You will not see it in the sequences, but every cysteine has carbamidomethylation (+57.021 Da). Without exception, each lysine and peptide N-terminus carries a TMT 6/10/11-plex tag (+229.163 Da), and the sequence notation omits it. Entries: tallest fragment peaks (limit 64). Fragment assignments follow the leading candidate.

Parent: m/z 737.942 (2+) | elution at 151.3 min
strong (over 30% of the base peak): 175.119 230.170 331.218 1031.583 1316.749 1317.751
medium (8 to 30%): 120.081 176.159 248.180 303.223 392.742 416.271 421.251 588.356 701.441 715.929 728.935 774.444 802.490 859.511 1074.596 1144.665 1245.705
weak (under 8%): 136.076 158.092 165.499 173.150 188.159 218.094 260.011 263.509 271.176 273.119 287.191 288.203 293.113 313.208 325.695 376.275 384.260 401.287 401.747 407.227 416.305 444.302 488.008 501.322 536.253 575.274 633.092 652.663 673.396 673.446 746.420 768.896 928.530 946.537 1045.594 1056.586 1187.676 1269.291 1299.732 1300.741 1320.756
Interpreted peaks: 175.119 (y1) | 288.203 (y2) | 401.287 (y3) | 673.396 (y6) | 774.444 (y7) | 1031.583 (y10) | 1144.665 (y11) | 331.218 (b1) | 444.302 (b2) | 501.322 (b3) | 588.356 (b4) | 701.441 (b5) | 802.490 (b6) | 859.511 (b7) | 946.537 (b8) | 1074.596 (b9) | 1187.676 (b10) | 158.092 (y1-17) | 271.176 (y2-17) | 384.260 (y3-17) | 928.530 (b8-18) | 1056.586 (b9-18) | 303.223 (a1) | 416.305 (a2) | 673.446 (a5) | 728.935 (precursor-18(2+)) | 273.119 (internal GSQ) | 230.170 (whole tag)
What it could be:
* TLGSLTGSQLLR - 0.99
PTMs: only the fixed ones
Calculated mass: 1473.8718 Da
Explained intensity: 54%
Backbone bonds with an ion: 11 of 11
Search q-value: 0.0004
Source protein: Epidermal growth factor receptor kinase substrate 8-like protein 3 (EPS8L3, Q8TE67)
Protein positions: 550-561
Observed mass: 1473.869 Da
Order not fixed by the main ion series: none

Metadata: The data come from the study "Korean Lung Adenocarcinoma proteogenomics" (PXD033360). The analysed material came from Homo sapiens. Recorded for this sample: material: lung tissue; clinical group: never-smoker lung adenocarcinoma without EGFR or ALK alteration; extract: tryptic peptides, high-pH reversed-phase fraction, global proteome; fraction: 18. Proteolysis: trypsin. Run on Q Exactive, fragmented with HCD.